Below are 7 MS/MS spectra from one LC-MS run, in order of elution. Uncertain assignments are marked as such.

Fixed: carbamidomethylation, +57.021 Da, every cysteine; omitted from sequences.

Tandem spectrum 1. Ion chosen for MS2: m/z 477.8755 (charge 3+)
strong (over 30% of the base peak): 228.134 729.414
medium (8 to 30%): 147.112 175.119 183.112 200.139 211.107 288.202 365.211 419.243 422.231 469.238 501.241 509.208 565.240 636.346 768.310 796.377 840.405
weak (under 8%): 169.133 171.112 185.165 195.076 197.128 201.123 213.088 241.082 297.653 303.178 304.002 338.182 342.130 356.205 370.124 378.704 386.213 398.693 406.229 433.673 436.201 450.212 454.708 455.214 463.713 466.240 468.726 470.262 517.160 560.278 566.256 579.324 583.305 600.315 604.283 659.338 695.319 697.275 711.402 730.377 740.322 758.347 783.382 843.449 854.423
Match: CGHGLDGAVDM(ox)GAR - 90%
Modifications: oxidation on M11
Chemical formula: C55H90N20O21S2
Bonds covered: 6 of 13
Source protein: Aldehyde dehydrogenase family 16 member A1 (ALDH16A1, A6QR56)
Identified fragments:
175.12	y1
303.18	y3
386.21	y4-64
450.21	y4
501.24	y5-64
565.24	y5
697.28	b7
768.31	b8

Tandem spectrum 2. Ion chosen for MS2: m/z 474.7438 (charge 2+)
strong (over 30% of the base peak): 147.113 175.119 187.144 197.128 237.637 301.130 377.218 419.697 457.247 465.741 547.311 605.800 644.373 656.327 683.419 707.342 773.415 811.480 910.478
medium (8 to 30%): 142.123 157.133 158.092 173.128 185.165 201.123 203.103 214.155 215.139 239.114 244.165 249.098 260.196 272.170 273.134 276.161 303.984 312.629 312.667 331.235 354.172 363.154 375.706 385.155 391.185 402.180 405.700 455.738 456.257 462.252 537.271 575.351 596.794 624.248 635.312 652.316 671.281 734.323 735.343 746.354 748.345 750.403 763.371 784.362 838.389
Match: QLCSEALK - 98%
Modifications: only the fixed ones
Chemical formula: C39H69N11O14S
Bonds covered: 5 of 7
Source protein: Mitochondrial enolase superfamily member 1 (ENOSF1, Q2KIA9)
Identified fragments:
147.11	y1
214.16	a2
260.20	y2
331.24	y3
354.17	y6^2
385.16	b3-17
402.18	b3
465.74	precursor-18^2
547.31	y5
671.28	b6-18
707.34	y6
784.36	b7-18

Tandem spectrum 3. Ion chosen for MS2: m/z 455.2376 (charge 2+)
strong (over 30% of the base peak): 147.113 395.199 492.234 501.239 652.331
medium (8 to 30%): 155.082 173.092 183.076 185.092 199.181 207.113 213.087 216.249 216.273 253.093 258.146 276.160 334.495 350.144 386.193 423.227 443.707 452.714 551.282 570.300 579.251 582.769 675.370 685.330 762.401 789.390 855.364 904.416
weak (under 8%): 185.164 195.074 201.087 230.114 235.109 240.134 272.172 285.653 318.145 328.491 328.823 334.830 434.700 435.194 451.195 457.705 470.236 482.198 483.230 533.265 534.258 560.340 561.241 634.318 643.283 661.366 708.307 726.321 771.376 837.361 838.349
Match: FSDAIQTK - 90%
Modifications: none
Chemical formula: C40H64N10O14
Bonds covered: 5 of 7
Source protein: Golgin B1 (GOLGB1, A0AAA9SMB5)
Identified fragments:
147.11	y1
207.11	a2
235.11	b2
534.26	b5
560.34	y5
675.37	y6
762.40	y7

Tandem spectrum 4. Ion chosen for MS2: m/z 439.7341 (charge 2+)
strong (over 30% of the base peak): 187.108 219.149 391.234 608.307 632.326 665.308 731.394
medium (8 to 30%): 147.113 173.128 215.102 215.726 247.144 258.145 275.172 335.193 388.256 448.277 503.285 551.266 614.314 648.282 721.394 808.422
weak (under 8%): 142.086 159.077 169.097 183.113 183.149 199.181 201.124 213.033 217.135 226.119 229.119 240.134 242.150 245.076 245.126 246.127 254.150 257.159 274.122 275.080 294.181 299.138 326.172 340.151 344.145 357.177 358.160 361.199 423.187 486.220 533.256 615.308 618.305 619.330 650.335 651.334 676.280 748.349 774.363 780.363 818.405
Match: DELINFK - 55%
Identified fragments:
147.11	y1
245.08	b2
294.18	y2
340.15	b3-18
358.16	b3

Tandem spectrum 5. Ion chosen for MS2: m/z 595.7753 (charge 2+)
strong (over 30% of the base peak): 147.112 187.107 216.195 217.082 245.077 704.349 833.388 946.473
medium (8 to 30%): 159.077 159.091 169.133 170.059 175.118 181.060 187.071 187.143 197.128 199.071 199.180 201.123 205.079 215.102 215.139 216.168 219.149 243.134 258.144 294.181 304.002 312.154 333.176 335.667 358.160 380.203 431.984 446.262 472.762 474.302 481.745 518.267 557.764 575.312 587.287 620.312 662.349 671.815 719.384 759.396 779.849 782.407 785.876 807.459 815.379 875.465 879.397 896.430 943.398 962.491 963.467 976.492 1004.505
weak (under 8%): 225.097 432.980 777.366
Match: DELEEELGEK - 99%
Modifications: none
Chemical formula: C49H79N11O23
Bonds covered: 7 of 9
Source protein: Cingulin (CGN, F1MYN2)
Identified fragments:
147.11	y1
159.08	internal GE-28
187.07	internal GE
215.14	internal EL-28
217.08	a2
243.13	internal EL
245.08	b2
258.14	y2-18
333.18	y3
358.16	b3
446.26	y4
575.31	y5
704.35	y6
815.38	y7-18
833.39	y7
946.47	y8

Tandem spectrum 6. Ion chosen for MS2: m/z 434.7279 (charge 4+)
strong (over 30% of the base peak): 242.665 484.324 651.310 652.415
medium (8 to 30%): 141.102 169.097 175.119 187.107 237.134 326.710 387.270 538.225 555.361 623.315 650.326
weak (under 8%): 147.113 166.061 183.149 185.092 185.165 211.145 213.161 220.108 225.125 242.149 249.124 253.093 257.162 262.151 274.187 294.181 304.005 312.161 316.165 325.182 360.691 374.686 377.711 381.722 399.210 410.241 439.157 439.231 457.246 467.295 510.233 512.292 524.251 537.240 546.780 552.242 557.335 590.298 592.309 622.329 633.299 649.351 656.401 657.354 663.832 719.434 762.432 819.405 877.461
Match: LQPAFSSQDLHIHSR - 90%
Modifications: none
Chemical formula: C76H118N24O23
Bonds covered: 11 of 14
Identified fragments:
175.12	y1
225.13	b2-17
242.15	b2
262.15	y2
325.18	y5^2
381.72	y6^2
399.21	y3
410.24	b4
439.23	y7^2
512.29	y4
546.78	y9^2
590.30	y10^2
649.35	y5
663.83	y11^2
762.43	y6
877.46	y7
Looks chimeric with: VHNEGLPAPIVR, 3+, precursor 434.58. Ions: b2 237.13, y2 274.19, y3 387.27, y4 484.32, b5 537.24, y5 555.36, b6 650.33, y6 652.42

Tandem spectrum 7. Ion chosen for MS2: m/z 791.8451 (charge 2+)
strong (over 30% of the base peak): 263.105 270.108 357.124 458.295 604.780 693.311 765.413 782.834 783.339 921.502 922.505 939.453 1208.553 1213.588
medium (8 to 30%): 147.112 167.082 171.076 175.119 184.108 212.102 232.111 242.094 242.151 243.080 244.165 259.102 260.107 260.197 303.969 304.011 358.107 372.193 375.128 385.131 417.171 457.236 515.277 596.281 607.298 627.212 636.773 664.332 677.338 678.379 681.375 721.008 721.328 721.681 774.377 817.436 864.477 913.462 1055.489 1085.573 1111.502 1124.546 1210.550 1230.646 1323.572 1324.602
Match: QMDPGDFVNSSETR - 90%
Modifications: none
Chemical formula: C64H99N19O26S
Bonds covered: 6 of 13
Source protein: CLIP-associating protein 1 (CLASP2, A0AAA9SFG5)
Identified fragments:
175.12	y1
232.11	a2
242.09	b2-18
243.08	b2-17
260.11	b2
270.11	internal DPG
357.12	b3-18
358.11	b3-17
375.13	b3
604.78	y11^2
627.21	b6-17
693.31	y6
774.38	y7-18
782.83	precursor-18^2
783.34	precursor-17^2
939.45	y8
1111.50	y10
1208.55	y11
1323.57	y12

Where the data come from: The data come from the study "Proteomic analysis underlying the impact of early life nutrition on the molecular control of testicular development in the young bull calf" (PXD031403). Sample organism: Bos taurus. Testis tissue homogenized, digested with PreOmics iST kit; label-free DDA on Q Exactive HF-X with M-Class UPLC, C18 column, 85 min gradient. Conditions of this sample: material: testes parenchyma. enzyme=trypsin. MS/MS fragmentation: HCD.